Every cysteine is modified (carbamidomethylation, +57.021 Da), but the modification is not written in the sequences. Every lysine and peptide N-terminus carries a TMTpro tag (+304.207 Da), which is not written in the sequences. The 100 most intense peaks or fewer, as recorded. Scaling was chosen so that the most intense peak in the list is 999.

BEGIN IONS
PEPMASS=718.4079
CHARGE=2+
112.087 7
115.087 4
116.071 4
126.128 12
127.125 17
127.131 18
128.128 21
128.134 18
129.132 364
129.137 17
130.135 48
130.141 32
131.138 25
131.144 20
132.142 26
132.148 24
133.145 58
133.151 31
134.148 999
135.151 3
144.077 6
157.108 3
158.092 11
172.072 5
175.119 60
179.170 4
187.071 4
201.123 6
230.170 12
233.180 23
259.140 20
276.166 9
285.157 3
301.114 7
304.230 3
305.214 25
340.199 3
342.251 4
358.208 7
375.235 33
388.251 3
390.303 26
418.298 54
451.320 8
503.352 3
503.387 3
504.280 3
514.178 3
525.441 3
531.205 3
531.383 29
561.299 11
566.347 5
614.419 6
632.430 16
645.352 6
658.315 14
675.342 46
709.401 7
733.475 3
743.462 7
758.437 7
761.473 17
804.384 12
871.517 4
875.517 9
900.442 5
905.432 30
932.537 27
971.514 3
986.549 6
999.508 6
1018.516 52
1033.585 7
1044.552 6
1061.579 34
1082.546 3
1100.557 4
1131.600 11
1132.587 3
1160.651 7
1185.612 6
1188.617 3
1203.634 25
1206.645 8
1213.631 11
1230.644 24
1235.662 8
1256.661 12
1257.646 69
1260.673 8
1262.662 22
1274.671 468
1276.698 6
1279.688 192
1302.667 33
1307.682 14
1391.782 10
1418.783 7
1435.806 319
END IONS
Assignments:
134.148: reporter ion
129.132: reporter ion
1435.806: parent
175.119: y1
133.145: reporter ion
418.298: b1
1018.516: y9
130.135: reporter ion
675.342: y6
1061.579: b7
375.235: y3
130.141: reporter ion
133.151: reporter ion
905.432: y8
531.383: b2
932.537: b6
132.142: reporter ion
390.303: a1
131.138: reporter ion
305.214: cleaved tag
132.148: reporter ion
128.128: reporter ion
259.140: y2-17
131.144: reporter ion
128.134: reporter ion
127.131: reporter ion
129.137: reporter ion
761.473: b4
127.125: reporter ion
632.430: b3
658.315: y6-17
126.128: reporter ion
804.384: y7
158.092: y1-17
561.299: y5
875.517: b5
276.166: y2
743.462: b4-18
1160.651: b8
301.114: int(ENG)
1033.585: a7
358.208: y3-17
709.401: parent-18(2+)
112.087: Imm-R-17
614.419: b3-18
1044.552: b7-17
503.387: a2
135.151: reporter ion
733.475: a4
504.280: y4
157.108: y1-18
Ranking:
#1 LLTENGEVTR: 99%
Modifications: only the fixed ones | Calculated mass: 1434.8003 Da | Cleavages seen: 9 of 9 | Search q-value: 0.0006 | Protein match: Myosin-6 (LOC103065347, A0A9F5JBQ6) | Position in protein: 1254-1263 | Observed mass: 1434.801 Da | Residues the ladder does not order: none

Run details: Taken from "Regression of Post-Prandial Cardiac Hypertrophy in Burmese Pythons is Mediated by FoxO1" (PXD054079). Species: Python bivittatus. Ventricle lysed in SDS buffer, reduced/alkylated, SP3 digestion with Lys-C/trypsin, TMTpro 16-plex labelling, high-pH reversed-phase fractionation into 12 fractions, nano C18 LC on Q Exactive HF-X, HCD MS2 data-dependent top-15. The sample: material: heart ventricle tissue; mixed: pooled feeding timepoints (TMT multiplex). Proteins were subjected to digestion with trypsin. Instrument: Q Exactive HF-X. Charge deconvolution was applied to those fragments whose charge was readable.